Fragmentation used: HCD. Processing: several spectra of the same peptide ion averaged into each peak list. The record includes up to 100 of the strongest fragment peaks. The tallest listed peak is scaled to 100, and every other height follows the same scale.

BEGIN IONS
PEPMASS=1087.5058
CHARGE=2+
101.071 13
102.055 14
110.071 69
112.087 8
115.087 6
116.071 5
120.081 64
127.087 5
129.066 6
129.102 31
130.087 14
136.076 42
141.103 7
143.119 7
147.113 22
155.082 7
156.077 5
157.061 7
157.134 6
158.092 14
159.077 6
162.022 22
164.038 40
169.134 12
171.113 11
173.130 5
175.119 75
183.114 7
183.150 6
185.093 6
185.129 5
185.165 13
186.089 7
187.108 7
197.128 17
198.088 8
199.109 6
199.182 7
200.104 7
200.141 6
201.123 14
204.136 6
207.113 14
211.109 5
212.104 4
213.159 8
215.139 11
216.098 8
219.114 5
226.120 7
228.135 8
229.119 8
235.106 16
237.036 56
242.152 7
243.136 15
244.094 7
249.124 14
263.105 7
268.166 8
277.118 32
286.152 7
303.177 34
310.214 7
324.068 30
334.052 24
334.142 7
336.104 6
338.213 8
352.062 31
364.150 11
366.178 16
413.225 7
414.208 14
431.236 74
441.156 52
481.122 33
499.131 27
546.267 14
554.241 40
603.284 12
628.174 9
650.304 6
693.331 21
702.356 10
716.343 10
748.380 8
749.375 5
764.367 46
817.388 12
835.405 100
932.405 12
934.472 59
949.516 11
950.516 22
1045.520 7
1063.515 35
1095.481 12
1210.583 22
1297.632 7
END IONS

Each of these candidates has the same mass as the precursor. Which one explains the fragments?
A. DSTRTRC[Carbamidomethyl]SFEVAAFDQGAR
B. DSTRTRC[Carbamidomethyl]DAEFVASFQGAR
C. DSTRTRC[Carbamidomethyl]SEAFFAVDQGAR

Chosen: A (DSTRTRC[Carbamidomethyl]SFEVAAFDQGAR). Per candidate, the matched b and y ions number 10 for A, 4 for B and 7 for C.

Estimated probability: 0.99
Annotated peaks: y1 (175.119) | y3 (303.177) | y4 (431.236) | y5 (546.267) | y6 (693.331) | y7 (764.367) | y8 (835.405) | y9 (934.472) | y10 (1063.515) | y11 (1210.583) | y1-NH3 (158.092) | y3-NH3 (286.152) | y4-H2O (413.225) | y4-NH3 (414.208) | y8-H2O (817.388) | VAA internal (242.152) | AFD internal (334.142) | SFE internal (364.150) | Imm-Q (101.071) | Imm-E (102.055) | Imm-R-NH3 (112.087) | Imm-F (120.081)